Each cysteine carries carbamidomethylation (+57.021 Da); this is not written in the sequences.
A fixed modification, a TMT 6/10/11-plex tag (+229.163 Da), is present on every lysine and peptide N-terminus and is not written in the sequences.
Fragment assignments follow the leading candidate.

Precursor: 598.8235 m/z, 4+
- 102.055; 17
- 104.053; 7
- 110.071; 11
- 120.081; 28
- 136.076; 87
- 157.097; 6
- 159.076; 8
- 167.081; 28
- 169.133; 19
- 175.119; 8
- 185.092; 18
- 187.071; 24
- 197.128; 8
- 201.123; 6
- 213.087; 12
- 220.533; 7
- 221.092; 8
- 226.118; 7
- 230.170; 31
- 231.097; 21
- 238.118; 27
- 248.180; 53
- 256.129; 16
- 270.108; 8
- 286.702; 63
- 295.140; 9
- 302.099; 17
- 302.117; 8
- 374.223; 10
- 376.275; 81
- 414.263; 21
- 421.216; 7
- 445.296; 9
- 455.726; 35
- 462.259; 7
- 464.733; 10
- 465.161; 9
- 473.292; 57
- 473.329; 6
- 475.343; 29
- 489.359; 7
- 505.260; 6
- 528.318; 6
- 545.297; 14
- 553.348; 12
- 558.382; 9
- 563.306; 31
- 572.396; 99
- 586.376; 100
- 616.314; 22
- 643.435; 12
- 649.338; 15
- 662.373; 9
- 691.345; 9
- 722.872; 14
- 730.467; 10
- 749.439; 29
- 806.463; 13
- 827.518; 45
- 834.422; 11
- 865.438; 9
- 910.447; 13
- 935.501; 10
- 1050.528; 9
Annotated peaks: 376.275: y1, 475.343: y2, 572.396: y3, 286.702: y3++, 643.435: y4, 730.467: y5, 827.518: y6, 414.263: y6++, 528.318: y8++, 374.223: b2, 473.292: b3, 586.376: b4, 749.439: b5, 806.463: b6, 935.501: b7, 1050.528: b8, 445.296: a3, 558.382: a4, 157.097: int. PS-CO, 159.076: int. SA, 167.081: int. PS-H2O, 169.133: int. VP-CO, 185.092: int. PS, 187.071: int. GE, 197.128: int. VP, 213.087: int. ET-H2O, 221.092: int. YG, 231.097: int. ET, 238.118: int. PSA-H2O, 256.129: int. PSA, 302.099: int. GEN[Deamidated], 465.161: int. YGEN[Deamidated], 102.055: E immonium, 136.076: Y immonium, 230.170: whole tag
Likeliest peptide: GSVIYGEN[Deamidated]GETEVPSAPVK
Conf.: confident
Mods: deamidation on N8
Theoretical neutral mass: 2391.2575 Da
Precursor error: +3.1 ppm
Intensity explained: 71%
Backbone bonds with an ion: 14 of 18
From protein: Carbohydrate kinase family protein (DQK91_09390, A0A6P1ZHZ5)
Residues: 225-243
Measured neutral mass: 2391.265 Da
Residues whose order the peaks leave open: G1-S2, G9-T11, E12-V13

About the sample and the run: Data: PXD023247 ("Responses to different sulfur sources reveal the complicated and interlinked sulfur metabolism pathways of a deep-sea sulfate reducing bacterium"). Species sampled: Oceanidesulfovibrio marinus. Experimental condition: run type: fraction series; strain: CS1; material: cells. Digestion protease: trypsin. Mass spectrometer Q Exactive Plus, fragmentation HCD.